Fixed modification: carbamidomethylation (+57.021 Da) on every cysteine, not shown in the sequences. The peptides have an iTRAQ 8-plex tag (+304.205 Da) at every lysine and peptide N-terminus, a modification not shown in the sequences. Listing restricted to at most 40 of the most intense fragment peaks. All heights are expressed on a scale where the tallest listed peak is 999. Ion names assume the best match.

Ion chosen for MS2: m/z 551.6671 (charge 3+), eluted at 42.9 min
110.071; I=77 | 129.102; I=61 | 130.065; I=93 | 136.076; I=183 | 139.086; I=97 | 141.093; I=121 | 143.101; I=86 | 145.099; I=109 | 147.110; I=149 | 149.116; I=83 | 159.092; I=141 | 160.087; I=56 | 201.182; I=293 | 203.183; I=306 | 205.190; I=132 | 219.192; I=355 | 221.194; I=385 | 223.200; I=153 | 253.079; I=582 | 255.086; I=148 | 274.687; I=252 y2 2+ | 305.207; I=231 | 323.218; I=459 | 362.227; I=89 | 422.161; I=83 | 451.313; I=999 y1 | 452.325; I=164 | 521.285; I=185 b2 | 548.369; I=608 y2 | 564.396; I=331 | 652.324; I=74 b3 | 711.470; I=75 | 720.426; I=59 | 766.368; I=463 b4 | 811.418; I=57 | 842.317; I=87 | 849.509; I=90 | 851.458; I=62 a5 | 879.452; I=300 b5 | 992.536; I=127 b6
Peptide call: SEMNILIPK
Match confidence: very high, 99%
Also possible: nothing close
PTMs: only the fixed ones
Monoisotopic mass: 1651.9792 Da
Precursor neutral mass: 1651.979 Da
Cleavage: one end was not made by the enzyme
Order not fixed by the main ion series: S1-E2

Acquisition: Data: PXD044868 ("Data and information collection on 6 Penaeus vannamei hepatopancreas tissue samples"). Organism of origin: Penaeus vannamei. Experimental condition: material: hepatopancreas; treatment: white spot syndrome virus infection; time: 12 h post infection. Proteins were proteolysed with trypsin. The instrument was Q Exactive HF.